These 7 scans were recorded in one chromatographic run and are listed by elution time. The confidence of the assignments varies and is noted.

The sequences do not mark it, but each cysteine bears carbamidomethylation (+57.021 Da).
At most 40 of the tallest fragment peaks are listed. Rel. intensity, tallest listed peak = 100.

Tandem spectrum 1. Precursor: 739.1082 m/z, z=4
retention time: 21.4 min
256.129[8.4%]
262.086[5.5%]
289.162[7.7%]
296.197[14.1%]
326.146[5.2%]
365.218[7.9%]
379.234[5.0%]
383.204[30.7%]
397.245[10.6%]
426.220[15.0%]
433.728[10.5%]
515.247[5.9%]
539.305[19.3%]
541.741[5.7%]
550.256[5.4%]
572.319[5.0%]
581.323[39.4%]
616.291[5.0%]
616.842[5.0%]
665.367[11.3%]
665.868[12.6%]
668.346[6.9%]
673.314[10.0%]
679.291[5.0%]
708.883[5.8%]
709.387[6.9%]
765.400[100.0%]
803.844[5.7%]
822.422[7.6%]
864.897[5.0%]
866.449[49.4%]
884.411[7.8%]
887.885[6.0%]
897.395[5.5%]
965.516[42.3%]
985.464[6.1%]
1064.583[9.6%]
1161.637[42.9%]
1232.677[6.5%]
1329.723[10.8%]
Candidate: VGDKDTGPNTGGM[Oxidation]GAYSPAPVVTPEIHNR
Confidence: 99%
Modifications: oxidation on M13
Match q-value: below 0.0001
From protein: Phosphoribosylamine--glycine ligase (purD, B6ENA9)
Fragment assignments: {"y6": 765.400, "y7": 866.449, "y10": 1161.637, "y8": 965.516, "y10^2": 581.323, "y6^2": 383.204, "y4": 539.305, "y3": 426.220, "internal-PVV": 296.197, "y12^2 iso1": 665.868, "y12^2": 665.367, "y12": 1329.723, "internal-PVVT": 397.245, "y7^2": 433.728, "b7": 673.314, "y9": 1064.583, "internal-TGP": 256.129, "internal-PAPV": 365.218, "b9": 884.411, "y2": 289.162, "y5": 668.346, "y13^2 iso1": 709.387, "y11": 1232.677, "b10": 985.464, "b19-H2O^2": 887.885, "b5": 515.247, "y13^2": 708.883, "b12-NH3^2": 541.741, "b17-H2O^2": 803.844, "internal-GGM[Oxidation]": 262.086, "b12^2": 550.256, "b15-NH3^2": 679.291, "y11^2": 616.842, "y10-H2O^2": 572.319, "b6": 616.291}

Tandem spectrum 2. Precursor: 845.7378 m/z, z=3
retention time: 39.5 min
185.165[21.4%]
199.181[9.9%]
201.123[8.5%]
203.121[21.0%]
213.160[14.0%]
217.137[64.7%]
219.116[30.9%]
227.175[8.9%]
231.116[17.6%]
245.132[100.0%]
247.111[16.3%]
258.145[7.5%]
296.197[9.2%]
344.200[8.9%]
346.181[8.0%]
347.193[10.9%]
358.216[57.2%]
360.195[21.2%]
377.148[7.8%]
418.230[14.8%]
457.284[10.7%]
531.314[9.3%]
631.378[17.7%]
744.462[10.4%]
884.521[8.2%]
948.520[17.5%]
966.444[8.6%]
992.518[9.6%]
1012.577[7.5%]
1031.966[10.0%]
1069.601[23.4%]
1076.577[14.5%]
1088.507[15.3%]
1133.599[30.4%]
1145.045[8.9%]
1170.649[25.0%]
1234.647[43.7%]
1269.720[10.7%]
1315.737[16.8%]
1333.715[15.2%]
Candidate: M[Oxidation]VILMDDEDRENEGDLIIAAEK
Confidence: 90%
Modifications: oxidation on M1
From protein: 3,4-dihydroxy-2-butanone 4-phosphate synthase (ribBA, B6EI98)
Fragment assignments: {"a2": 219.116, "b3": 360.195, "b2": 247.111, "y19^2": 1088.507, "y4": 418.230, "y3": 347.193, "y18^2": 1031.966, "y5": 531.314, "b3-CH4SO": 296.197, "y20^2": 1145.045, "y17^2": 966.444, "y2-H2O": 258.145}

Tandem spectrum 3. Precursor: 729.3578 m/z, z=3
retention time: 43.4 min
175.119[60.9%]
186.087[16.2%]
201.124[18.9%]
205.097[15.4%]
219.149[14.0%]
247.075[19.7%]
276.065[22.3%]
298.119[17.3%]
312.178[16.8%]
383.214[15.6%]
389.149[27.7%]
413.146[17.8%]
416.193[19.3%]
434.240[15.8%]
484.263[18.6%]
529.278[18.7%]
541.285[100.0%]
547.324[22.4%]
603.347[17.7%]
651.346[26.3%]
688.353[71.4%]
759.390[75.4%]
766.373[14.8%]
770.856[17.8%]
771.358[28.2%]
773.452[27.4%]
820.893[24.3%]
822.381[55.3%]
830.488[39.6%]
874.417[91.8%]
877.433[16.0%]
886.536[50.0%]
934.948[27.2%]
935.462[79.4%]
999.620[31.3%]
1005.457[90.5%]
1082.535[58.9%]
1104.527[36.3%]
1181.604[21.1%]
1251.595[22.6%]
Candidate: KYAALCDIFVMDAFGTAHR
Confidence: 99%
Modifications: only the fixed ones
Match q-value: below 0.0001
From protein: Phosphoglycerate kinase (pgk, B6EMW2)
Fragment assignments: {"y5": 541.285, "y8": 874.417, "y9": 1005.457, "b8": 935.462, "y7": 759.390, "y6": 688.353, "y1": 175.119, "b9": 1082.535, "b7": 822.381, "y10": 1104.527, "internal-LCD": 389.149, "y11": 1251.595, "b5": 547.324, "internal-CD": 276.065, "b10": 1181.604, "internal-MD": 247.075, "internal-AALC": 416.193, "y4": 484.263, "y2": 312.178, "b4": 434.240, "y3": 383.214, "internal-FG": 205.097}

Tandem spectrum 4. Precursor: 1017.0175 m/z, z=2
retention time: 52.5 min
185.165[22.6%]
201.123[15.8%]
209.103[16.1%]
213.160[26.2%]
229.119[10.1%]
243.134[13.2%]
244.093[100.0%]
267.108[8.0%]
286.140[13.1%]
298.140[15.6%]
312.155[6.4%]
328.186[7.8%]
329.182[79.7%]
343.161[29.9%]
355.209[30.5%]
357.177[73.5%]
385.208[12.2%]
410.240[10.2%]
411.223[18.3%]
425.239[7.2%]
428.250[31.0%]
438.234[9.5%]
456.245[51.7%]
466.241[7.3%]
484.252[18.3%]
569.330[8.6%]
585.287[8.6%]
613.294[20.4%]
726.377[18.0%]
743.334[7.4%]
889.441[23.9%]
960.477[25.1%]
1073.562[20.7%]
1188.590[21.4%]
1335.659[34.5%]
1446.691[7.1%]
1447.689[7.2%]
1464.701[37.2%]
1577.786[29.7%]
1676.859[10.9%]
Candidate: AGDIVIEFDLAYLEEHAK
Confidence: 99%
Modifications: none
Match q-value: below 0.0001
From protein: PTS system glucose-specific EIIA component (crr, B6EJR2)
Fragment assignments: {"b3": 244.093, "a4": 329.182, "b4": 357.177, "b5": 456.245, "y12": 1464.701, "y11": 1335.659, "a5": 428.250, "y3": 355.209, "y13": 1577.786, "internal-IV": 213.160, "y7": 889.441, "internal-IV-CO": 185.165, "y10": 1188.590, "b10": 1073.562, "y5": 613.294, "y4": 484.252, "y6": 726.377, "internal-HA": 209.103, "y2-NH3": 201.123, "internal-IE": 243.134, "internal-GDI": 286.140, "internal-GDIV": 385.208, "y14": 1676.859, "internal-DI": 229.119, "b5-H2O": 438.234, "b6": 569.330, "internal-EH": 267.108, "internal-DIV": 328.186, "y4-H2O": 466.241, "y12-H2O iso1": 1447.689, "y12-H2O": 1446.691}

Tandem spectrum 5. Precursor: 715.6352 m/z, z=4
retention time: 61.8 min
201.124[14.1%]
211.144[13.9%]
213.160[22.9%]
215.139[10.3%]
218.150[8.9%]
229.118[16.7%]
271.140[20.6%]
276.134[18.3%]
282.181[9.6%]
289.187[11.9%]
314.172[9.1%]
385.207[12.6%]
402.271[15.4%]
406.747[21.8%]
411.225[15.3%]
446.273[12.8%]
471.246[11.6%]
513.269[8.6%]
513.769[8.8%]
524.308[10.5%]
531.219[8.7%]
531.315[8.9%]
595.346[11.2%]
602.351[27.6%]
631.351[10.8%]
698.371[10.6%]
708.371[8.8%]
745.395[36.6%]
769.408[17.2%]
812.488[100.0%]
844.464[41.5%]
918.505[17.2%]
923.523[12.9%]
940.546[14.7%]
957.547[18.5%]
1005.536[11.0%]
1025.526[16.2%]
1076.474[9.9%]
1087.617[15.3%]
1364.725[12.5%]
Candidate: VEADIAGHGQEVLIRLFTGHPETLEK
Confidence: 35%
Fragment assignments: {"b2": 229.118, "a2": 201.124, "y17^2": 1005.536, "y6-H2O": 698.371, "b14-NH3^2": 708.371}
Probably co-isolated: TINDEFGAIDILVNNAGITR, charge 3, m/z 716.04; its peaks: b2 215.139, y4 446.273, y6 631.351, y7 745.395, y8 844.464, y9 957.547

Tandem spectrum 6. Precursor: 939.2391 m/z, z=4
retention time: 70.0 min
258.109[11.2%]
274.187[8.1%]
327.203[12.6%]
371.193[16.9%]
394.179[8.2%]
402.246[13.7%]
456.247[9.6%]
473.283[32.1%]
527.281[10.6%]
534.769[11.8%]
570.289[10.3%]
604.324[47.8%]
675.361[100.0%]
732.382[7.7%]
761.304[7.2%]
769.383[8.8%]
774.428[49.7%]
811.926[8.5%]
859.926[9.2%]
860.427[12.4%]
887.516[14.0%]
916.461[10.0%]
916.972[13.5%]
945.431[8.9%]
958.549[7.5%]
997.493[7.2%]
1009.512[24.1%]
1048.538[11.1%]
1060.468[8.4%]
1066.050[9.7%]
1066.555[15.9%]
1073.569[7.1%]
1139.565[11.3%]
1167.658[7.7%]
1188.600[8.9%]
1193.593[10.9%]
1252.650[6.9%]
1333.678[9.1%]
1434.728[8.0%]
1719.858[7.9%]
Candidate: LNVEVDAAPAVDLNQVLNETRNQYEALVETNRR
Confidence: 90%
Modifications: none
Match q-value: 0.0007
Fragment assignments: {"y5": 675.361, "y6": 774.428, "y7": 887.516, "b3": 327.203, "internal-DAA": 258.109, "b4": 456.247, "b22^2": 1188.600, "y8": 958.549, "b23^2": 1252.650}
Probably co-isolated: VQVEANQLDAALEQLIWISNNSKDDALVAMAQVR, charge 4, m/z 938.99; its peaks: y2 274.187, y3 402.246, y4 473.283, y5 604.324, b7 769.383

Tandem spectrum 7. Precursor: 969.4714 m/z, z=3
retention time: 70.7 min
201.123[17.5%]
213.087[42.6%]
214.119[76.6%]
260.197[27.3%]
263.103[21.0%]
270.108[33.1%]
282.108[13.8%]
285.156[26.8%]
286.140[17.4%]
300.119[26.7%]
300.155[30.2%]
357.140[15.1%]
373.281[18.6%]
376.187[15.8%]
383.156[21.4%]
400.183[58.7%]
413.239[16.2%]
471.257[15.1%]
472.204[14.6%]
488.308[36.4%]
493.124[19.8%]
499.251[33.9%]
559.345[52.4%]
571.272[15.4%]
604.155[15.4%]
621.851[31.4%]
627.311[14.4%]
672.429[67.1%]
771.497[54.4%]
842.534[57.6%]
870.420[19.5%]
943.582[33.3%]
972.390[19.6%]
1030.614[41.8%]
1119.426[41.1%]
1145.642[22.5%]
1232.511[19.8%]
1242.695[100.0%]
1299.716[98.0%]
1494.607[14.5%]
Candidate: NVADVQDDDM[Oxidation]IFDLGPDSTAVLADIIK
Confidence: 99%
Modifications: oxidation on M10
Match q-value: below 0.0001
From protein: Phosphoglycerate kinase (pgk, B6EMW2)
Fragment assignments: {"y12": 1242.695, "y13": 1299.716, "b2": 214.119, "y6": 672.429, "b4": 400.183, "y8": 842.534, "y7": 771.497, "y5": 559.345, "internal-PD": 213.087, "y10": 1030.614, "b10": 1119.426, "y4": 488.308, "b5": 499.251, "y9": 943.582, "internal-GPD": 270.108, "y12^2": 621.851, "internal-LAD": 300.155, "y2": 260.197, "b3": 285.156, "internal-PDS": 300.119, "y11": 1145.642, "b4-NH3": 383.156, "internal-FD": 263.103, "internal-DDDM[Oxidation]": 493.124, "b11": 1232.511, "b9": 972.390, "y3": 373.281, "internal-VAD": 286.140, "internal-LADI": 413.239, "internal-IFD": 376.187, "internal-PDSTAV": 571.272, "internal-GPDS": 357.140, "a5": 471.257, "internal-PDSTA": 472.204, "b13": 1494.607, "b6": 627.311, "internal-PDS-H2O": 282.108}

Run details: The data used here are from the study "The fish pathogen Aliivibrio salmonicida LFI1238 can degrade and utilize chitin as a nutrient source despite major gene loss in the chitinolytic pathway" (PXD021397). The sample material stems from Aliivibrio salmonicida LFI1238. The sample: strain: LFI1238; medium: minimal medium with 1% beta-chitin as sole carbon source; time: mid-exponential phase. Protease: trypsin. The instrument in this experiment was Q Exactive; ions were fragmented by HCD.